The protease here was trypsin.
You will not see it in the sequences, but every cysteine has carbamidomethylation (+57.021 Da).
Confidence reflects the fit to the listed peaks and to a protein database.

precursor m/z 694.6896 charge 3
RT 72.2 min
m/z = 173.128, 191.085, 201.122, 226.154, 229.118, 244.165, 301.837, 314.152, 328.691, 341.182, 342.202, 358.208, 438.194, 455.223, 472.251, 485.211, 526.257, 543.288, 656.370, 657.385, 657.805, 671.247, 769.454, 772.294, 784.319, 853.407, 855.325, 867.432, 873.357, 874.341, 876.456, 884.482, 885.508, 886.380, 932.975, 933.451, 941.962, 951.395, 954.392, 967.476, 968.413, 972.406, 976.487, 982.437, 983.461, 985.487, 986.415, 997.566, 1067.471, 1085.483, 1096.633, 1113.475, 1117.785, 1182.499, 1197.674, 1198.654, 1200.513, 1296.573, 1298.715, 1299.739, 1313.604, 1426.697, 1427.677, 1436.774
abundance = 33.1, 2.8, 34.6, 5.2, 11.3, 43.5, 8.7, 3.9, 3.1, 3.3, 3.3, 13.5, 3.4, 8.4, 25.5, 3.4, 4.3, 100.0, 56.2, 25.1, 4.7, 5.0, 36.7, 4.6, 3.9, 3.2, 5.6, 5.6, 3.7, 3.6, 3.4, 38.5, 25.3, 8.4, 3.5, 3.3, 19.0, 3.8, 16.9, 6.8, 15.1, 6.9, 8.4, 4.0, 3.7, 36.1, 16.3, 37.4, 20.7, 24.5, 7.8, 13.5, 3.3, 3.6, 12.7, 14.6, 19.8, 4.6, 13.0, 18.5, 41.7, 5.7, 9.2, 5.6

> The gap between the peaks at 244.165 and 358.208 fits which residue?
The distance between the peaks is 114.043, which fits the residue mass of asparagine (N), 114.043.

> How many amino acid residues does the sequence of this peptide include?
19 residues long.

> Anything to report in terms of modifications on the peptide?
Negative.

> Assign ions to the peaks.
y2 244.165, y3 358.208, y4 472.251, y5 543.288, y6 656.370, y6 2+ 328.691, y7 769.454, y8 884.482, y9 997.566, y10 1096.633, y11 1197.674, y12 1298.715, b2 201.122, b7 784.319, b9 986.415, b10 1085.483, b12 1313.604, b13 1426.697, y2-H2O 226.154, y3-NH3 341.182, y4-NH3 455.223, y5-NH3 526.257, y16-NH3 2+ 867.432, y18-NH3 2+ 976.487, b3-H2O 314.152, b9-H2O 968.413, b10-H2O 1067.471, a2 173.128, int LD 229.118, int LDL 342.202

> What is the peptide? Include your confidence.
ISMEDAHTTVLDLLANNPK [0.99]

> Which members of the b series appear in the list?
b2, b7, b9, b10, b12 and b13.

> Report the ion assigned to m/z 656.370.
The peak at m/z 656.370 belongs to y6, i.e. the last 6 residues (LANNPK), charge 1+.

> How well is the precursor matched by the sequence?
The mass error is +0.3 ppm, as the calculated m/z is 694.6894.